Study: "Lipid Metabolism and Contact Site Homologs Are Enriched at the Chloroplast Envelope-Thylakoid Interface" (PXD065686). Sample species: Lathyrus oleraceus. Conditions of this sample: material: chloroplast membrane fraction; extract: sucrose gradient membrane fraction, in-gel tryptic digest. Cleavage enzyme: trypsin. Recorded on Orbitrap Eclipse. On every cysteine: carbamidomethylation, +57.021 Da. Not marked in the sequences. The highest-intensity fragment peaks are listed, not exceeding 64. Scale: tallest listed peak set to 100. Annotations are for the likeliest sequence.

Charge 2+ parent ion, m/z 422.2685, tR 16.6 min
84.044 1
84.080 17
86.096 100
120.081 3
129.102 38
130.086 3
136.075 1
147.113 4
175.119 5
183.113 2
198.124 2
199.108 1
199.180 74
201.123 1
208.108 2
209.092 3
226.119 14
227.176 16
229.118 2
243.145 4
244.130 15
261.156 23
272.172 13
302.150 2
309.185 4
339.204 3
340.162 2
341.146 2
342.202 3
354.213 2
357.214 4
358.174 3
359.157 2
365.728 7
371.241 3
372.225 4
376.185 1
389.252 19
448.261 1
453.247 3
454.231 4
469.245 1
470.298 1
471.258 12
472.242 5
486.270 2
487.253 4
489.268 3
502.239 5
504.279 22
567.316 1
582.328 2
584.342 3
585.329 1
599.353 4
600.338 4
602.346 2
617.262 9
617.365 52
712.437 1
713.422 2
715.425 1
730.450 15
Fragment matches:
  147.113 y1
  261.156 y2
  389.252 y3
  504.279 y4
  617.365 y5
  309.185 y5++
  730.450 y6
  365.728 y6++
  227.176 b2
  129.102 y1-H2O
  130.086 y1-NH3
  243.145 y2-H2O
  244.130 y2-NH3
  371.241 y3-H2O
  372.225 y3-NH3
  486.270 y4-H2O
  487.253 y4-NH3
  599.353 y5-H2O
  600.338 y5-NH3
  712.437 y6-H2O
  713.422 y6-NH3
  357.214 y6-NH3++
  199.180 a2
  201.123 LD-CO internal
  229.118 LD internal
  342.202 LLD internal
  358.174 DKN internal
  470.298 LLDK internal
  471.258 LDKN internal
  84.080 K-NH3 immonium
  86.096 L/I immonium
Peptide candidates:
#1 LLLDKNK [99%]
Mods: none; Elemental formula: C38H70N10O11; Monoisotopic mass: 842.5226 Da; Mass error: -0.1 ppm; Matched intensity: 82%; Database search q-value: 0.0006